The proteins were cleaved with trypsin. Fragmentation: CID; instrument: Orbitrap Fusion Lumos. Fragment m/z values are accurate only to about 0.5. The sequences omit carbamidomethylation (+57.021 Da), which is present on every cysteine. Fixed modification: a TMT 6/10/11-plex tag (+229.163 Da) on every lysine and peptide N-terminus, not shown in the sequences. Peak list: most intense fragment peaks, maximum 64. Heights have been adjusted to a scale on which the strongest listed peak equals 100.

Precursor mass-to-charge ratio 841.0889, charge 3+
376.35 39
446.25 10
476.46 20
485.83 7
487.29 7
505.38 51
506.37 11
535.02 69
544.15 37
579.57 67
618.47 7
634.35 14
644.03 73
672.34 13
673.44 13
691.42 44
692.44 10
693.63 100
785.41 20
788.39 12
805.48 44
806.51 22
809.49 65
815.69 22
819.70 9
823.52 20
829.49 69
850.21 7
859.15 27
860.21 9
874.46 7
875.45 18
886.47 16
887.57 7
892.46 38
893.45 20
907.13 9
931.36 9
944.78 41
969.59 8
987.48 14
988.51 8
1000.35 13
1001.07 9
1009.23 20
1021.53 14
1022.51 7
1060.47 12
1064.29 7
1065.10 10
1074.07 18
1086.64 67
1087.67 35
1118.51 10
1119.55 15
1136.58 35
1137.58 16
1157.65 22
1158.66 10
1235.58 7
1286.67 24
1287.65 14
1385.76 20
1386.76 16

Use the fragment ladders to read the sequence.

The precursor sits at m/z 841.0889 with charge 3+, so the neutral mass is 2520.245 Da.

Here is the y series, read from the C-terminus and starting from water plus a proton (19.018):
y1 376.35: +357.33 = K(+229.16)
y2 505.38: +129.03 = E
y3 634.35: +128.97 = E
y4 691.42: +57.07 = G
y5 805.48: +114.06 = N
y6 892.46: +86.98 = S
y7 1021.53: +129.07 = E
y8 1136.58: +115.05 = D
y9 1235.58: +99.00 = V
End of the y ladder to MH+: 1285.67 = an unread stretch

Stepping through the b ions from the N-terminus, beginning from a proton (1.007):
b2 446.25: +445.24 = a gap that fits D + T, or E + S, after taking off the terminal +229.16 (order open)
b4 672.34: +226.09 = a gap that fits E + P, or L/I + L/I (order open)
b5 785.41: +113.07 = L/I
b6 886.47: +101.06 = T
b7 987.48: +101.01 = T
b8 1086.64: +99.16 = V
b9 1157.65: +71.01 = A
b10 1286.67: +129.02 = E
b11 1385.76: +99.09 = V

From these steps alone: [gap 445.24][gap 226.09]LTTVAEVDESNGEEK. Leu and Ile weigh the same, so both are written L.

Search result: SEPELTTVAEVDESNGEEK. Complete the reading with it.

445.24: [TMT6plex]-SE, 445.238 by calculation
226.09: PE, 226.095 by calculation
Whole peptide: calculated 2520.248 Da, measured 2520.245.

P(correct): 0.99
Marked peaks:
376.35  y1
505.38  y2
634.35  y3
691.42  y4
805.48  y5
892.46  y6
1021.53  y7
1136.58  y8
1235.58  y9
618.47  y9++
446.25  b2
672.34  b4
785.41  b5
886.47  b6
987.48  b7
1086.64  b8
1157.65  b9
579.57  b9++
1286.67  b10
644.03  b10++
1385.76  b11
693.63  b11++
815.69  b13++
859.15  b14++
944.78  b16++
1009.23  b17++
487.29  y2-H2O
673.44  y4-H2O
788.39  y5-NH3
874.46  y6-H2O
875.45  y6-NH3
1118.51  y8-H2O
1119.55  y8-NH3
969.59  b7-H2O
850.21  b14-H2O++
907.13  b15-H2O++
506.37  y2 isotope
692.44  y4 isotope
806.51  y5 isotope
887.57  b6 isotope
893.45  y6 isotope
988.51  b7 isotope
1022.51  y7 isotope
1087.67  b8 isotope
1137.58  y8 isotope
1158.66  b9 isotope
1287.65  b10 isotope
1386.76  b11 isotope